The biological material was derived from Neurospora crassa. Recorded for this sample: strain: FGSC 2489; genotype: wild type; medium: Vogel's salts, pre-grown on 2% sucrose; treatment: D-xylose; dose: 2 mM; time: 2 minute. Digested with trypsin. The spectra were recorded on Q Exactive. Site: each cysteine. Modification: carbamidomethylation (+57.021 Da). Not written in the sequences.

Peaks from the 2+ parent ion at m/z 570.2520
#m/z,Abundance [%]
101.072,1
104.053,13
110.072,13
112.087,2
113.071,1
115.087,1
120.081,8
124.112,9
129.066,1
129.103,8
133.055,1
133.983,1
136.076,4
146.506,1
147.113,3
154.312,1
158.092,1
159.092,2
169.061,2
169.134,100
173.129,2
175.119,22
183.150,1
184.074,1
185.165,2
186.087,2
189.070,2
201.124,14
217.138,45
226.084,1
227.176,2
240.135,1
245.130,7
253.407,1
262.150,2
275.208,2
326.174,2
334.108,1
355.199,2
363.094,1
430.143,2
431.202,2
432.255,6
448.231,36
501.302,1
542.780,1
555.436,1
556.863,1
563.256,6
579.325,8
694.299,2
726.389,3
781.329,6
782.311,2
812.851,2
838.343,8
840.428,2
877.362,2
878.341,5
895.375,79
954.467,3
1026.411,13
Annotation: 175.119 -> y1 +R, 262.150 -> y2 +S, 448.231 -> y3 +W, 563.256 -> y4 +D, 694.299 -> y5 +M, 781.329 -> y6 +S, 838.343 -> y7 +G, 895.375 -> y8 +G, 1026.411 -> y9 +M, 245.130 -> b2 +LM, 878.341 -> b8, 158.092 -> y1-NH3, 431.202 -> y3-NH3, 877.362 -> y8-H2O, 217.138 -> a2, 189.070 -> int(MG), 334.108 -> int(SMD), 104.053 -> immonium M, 112.087 -> immonium R-NH3, 159.092 -> immonium W
Suggested sequence: LMGGSMDWSR
Est. probability: 0.99
Molecular formula: C47H74N14O15S2
Calculated mass: 1138.4899 Da
Protein: Valine--tRNA ligase, mitochondrial (cyt-20, P28350)
Measured neutral mass: 1138.489 Da
Order taken from the database: none